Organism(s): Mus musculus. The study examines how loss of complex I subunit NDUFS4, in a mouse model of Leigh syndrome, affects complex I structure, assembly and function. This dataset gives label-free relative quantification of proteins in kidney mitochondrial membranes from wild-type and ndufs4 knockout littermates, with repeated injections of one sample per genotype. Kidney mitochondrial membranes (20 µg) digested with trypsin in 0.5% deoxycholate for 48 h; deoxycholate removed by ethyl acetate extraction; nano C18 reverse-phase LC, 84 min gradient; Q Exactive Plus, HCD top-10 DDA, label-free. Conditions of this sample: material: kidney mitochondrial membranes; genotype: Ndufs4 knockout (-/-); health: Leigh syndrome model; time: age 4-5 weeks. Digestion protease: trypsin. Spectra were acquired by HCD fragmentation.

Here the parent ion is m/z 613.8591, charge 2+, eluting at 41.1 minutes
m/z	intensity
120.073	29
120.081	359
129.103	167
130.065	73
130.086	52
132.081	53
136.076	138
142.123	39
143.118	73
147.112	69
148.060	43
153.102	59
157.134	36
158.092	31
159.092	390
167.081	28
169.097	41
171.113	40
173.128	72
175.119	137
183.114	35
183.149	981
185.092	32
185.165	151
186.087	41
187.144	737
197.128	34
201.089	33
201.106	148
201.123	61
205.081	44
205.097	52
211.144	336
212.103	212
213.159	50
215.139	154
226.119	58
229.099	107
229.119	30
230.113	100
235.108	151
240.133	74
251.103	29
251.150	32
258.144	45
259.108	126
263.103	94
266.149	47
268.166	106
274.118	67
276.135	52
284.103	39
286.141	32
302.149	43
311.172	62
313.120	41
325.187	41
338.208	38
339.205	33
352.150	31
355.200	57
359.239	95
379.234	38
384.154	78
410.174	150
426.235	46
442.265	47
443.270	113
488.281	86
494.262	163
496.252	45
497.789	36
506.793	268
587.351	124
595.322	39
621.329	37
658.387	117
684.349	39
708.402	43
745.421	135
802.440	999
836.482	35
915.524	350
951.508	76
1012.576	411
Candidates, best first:
1. TIPLGSAVEAIR [almost certain, 99%]
Formula: C54H95N15O17 | Explained intensity: 40% | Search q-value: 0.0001 | Protein's organism: Mus musculus | Peptide ends: one end was not made by the enzyme | Order not shown by the fragments: T1-I2, A10-I11
Peak labels:
m/z 158.092: y(1)-NH3
m/z 175.119: y(1)
m/z 187.144: a(2)
m/z 197.128: b(2)-H2O
m/z 215.139: b(2)
m/z 240.133: internal LGS-H2O
m/z 258.144: internal LGS
m/z 268.166: internal PLG
m/z 355.200: internal PLGS
m/z 359.239: y(3)
m/z 426.235: internal PLGSA
m/z 488.281: y(4)
m/z 497.789: y(10)-H2O++
m/z 506.793: y(10)++
m/z 587.351: y(5)
m/z 658.387: y(6)
m/z 745.421: y(7)
m/z 802.440: y(8)
m/z 915.524: y(9)
m/z 1012.576: y(10)